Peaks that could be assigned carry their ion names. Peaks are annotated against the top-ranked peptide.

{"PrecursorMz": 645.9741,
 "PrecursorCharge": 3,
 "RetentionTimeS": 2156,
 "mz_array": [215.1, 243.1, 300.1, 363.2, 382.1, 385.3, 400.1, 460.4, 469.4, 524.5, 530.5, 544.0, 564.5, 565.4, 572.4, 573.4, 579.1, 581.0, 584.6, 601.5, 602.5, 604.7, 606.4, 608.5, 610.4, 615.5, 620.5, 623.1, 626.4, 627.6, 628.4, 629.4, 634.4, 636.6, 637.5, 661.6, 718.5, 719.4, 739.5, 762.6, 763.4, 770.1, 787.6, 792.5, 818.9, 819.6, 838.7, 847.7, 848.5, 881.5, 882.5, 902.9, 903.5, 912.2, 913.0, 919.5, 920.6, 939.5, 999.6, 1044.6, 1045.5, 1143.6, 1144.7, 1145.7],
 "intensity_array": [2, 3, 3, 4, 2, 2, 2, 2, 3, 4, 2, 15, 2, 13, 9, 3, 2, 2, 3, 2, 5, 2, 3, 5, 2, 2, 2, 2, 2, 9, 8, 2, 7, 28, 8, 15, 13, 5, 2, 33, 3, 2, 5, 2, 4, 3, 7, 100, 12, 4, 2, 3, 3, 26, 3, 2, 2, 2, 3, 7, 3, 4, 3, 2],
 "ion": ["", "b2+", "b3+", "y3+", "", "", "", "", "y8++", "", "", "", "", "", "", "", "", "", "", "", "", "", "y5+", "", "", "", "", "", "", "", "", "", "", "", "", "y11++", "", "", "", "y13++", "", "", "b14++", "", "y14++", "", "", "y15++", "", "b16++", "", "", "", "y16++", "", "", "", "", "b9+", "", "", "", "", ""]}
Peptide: IEGISDIRDESDKDGMR, confident, 99%
Theoretical neutral mass: 1934.9004 Da
Precursor error: +0.1 ppm
Bond coverage: 9 of 16
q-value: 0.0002
Measured neutral mass: 1934.900 Da
Residues the ladder does not order: S5-D6, I7-D9, E10-D12, K13-D14, G15-M16

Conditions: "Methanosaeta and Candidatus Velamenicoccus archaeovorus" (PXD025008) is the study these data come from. The sample: run type: fraction series; organism: Methanosaeta and Candidatus Velamenicoccus archaeovorus (enrichment culture); material: cells; medium: methanogenic medium with limonene as carbon source; extract: 10 000 S pellet (10kS cells); fraction: gel slice 04. Proteolysis was carried out with trypsin. Data were collected with CID fragmentation on LTQ Orbitrap Velos. Low-resolution MS/MS; allow 0.5 m/z on fragment masses.